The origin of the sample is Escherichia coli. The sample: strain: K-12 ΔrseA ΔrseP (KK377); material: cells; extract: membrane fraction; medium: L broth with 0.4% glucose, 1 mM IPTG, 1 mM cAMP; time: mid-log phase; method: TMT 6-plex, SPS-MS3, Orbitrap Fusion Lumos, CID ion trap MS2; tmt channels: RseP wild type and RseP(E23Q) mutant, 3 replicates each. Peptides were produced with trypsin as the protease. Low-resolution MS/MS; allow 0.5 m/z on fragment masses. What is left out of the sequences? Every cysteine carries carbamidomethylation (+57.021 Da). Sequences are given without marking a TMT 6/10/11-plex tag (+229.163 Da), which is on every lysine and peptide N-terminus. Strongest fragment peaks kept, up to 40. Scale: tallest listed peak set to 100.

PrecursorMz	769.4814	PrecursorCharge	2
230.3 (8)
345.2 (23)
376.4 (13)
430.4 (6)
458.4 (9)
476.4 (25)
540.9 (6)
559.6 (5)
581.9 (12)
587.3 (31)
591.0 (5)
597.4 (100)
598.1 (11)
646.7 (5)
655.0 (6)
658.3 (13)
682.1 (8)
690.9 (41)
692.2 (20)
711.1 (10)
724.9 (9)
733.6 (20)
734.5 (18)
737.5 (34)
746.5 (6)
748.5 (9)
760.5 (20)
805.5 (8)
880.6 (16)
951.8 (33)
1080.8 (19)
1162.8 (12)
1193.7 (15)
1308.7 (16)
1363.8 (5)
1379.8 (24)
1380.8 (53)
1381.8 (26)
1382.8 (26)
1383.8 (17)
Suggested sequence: DIEAFKK
Match probability: 99%
Runners-up: none
Monoisotopic mass: 1536.9484 Da
Intensity explained: 51%
Protein match: PTS system mannose-specific EIIAB component (manX, P69799)
Position in protein: 287-293
Taxon: Escherichia coli
Precursor neutral mass: 1536.948 Da
Order not fixed by the main ion series: none
Peaks accounted for:
b1: 345.2
y1: 376.4
a2: 430.4
b2: 458.4
y4^2: 476.4
y5^2: 540.9
b6^2: 581.9
b3: 587.3
y6^2: 597.4
b4: 658.3
y2: 733.6
precursor-18^2: 760.5
b5: 805.5
y3: 880.6
y4: 951.8
y5: 1080.8
b6: 1162.8
y6: 1193.7